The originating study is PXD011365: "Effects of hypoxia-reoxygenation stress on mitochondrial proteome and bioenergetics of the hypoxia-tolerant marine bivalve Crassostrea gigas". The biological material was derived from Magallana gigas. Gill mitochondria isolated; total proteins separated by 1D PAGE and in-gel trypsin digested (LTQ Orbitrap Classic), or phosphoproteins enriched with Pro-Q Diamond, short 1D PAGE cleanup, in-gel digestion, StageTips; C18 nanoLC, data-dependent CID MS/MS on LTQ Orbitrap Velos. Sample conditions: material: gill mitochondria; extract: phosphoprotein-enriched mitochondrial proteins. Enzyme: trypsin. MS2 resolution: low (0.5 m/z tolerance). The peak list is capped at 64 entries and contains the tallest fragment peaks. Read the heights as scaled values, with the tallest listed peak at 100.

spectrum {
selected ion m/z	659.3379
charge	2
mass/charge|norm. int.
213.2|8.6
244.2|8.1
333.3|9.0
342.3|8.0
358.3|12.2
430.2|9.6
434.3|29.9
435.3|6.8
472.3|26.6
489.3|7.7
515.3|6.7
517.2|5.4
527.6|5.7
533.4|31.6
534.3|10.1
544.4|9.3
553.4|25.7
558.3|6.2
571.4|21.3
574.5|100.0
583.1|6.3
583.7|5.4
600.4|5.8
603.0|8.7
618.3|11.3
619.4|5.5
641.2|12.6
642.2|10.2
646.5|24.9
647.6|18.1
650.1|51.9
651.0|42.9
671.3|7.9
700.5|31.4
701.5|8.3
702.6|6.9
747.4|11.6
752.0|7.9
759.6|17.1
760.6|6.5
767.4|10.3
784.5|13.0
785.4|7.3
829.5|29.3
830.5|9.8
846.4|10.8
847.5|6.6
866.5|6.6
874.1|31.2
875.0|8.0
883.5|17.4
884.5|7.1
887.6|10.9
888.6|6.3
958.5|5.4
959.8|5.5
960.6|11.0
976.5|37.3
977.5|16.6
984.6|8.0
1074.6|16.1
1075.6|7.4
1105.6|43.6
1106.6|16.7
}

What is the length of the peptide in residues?
Length: 11 residues.

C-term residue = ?
K, that is, lysine.

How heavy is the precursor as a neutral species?
Result 1316.661 Da; calc: (m/z − 1.00728) × 2.

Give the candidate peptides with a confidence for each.
LVEFEEVNNPK (99%)

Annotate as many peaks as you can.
{"prec-H2O(2+)": 650.1, "y9": 1105.6, "y8": 976.5, "y6": 700.5, "y7": 829.5, "y4": 472.3, "y9(2+)": 553.4, "y5": 571.4, "y9 13C": 1106.6, "y8 13C": 977.5, "b9": 1074.6, "y3": 358.3, "b6": 747.4, "b5": 618.3, "b8": 960.6, "b7": 846.4, "y7 13C": 830.5, "y9-H2O(2+)": 544.4, "y10(2+)": 603.0, "b2": 213.2, "y6 13C": 701.5, "y2": 244.2, "b3": 342.3, "b4": 489.3, "b9 13C": 1075.6, "b7 13C": 847.5, "b5-H2O": 600.4, "b5 13C": 619.4, "y8-H2O": 958.5}

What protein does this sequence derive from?
Zinc transporter 1 (A0A8W8N332), residues 102 to 112 (not unique: other genes encoding it, 4).

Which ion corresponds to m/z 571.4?
The annotation at m/z 571.4 is y5, which stands for the last 5 residues (VNNPK), charge 1+.